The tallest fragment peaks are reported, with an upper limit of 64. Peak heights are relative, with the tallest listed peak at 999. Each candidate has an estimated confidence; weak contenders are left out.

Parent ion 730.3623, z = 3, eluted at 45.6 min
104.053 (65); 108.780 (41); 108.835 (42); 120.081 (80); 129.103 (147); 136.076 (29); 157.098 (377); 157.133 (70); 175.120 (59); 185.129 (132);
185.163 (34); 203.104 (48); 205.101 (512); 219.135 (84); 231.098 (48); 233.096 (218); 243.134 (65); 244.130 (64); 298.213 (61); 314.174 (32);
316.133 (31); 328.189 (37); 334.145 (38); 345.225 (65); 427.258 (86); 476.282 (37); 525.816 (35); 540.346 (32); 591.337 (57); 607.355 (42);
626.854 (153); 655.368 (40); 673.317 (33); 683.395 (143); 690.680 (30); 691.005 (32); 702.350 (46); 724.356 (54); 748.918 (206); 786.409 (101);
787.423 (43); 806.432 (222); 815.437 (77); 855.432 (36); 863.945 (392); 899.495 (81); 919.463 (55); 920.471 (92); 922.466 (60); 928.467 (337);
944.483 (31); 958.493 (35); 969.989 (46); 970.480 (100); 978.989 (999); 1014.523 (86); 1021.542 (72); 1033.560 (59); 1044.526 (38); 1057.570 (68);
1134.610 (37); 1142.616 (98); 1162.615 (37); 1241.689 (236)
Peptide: TMTEDDMLAMVHRLAEGIR, almost certain, 99%
Modified residues: none
Calculated mass: 2188.0439 Da
Precursor mass error: +9.7 ppm
Bond coverage: 12 of 18
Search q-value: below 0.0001
Protein's organism: Nitratidesulfovibrio vulgaris
Observed mass: 2188.065 Da
Stretches of unproven order: T1-M2, H12-E16, G17-I18
Ions assigned:
104.05	Imm-M
175.12	y1
203.10	TE-CO internal
205.10	a2
231.10	TE internal
233.10	b2
314.17	LAE internal
316.13	b3-H2O
334.15	b3
345.23	y3
476.28	y8^2
525.82	y9^2
591.34	y10^2
626.85	y11^2
683.40	y12^2
724.36	precursor-H2O^3
748.92	y13^2
806.43	y14^2
855.43	y15-NH3^2
863.95	y15^2
919.46	y16-H2O^2
928.47	y16^2
969.99	y17-H2O^2
970.48	y17-NH3^2
978.99	y17^2
Likely also present: LALELDMIDKVIS [z=2] - b2 185.13, y2 219.14, b3 298.21, b4 427.26, b5 540.35, b6 655.37, b7 786.41, b8 899.50, b9 1014.52, y9 1033.56, b10 1142.62, y10 1162.62, b11 1241.69

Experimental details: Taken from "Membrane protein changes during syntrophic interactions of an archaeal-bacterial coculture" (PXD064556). The study's record names Nitratidesulfovibrio vulgaris str. Hildenborough and Methanococcus maripaludis S2. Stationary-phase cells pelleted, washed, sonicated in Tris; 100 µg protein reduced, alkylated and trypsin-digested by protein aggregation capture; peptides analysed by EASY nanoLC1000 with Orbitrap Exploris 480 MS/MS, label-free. The sample: material: whole cells; medium: CCMA medium, anaerobic, 37 °C; time: stationary phase. Protease used: trypsin. The spectra come from Orbitrap Exploris 480, and fragmentation was by HCD.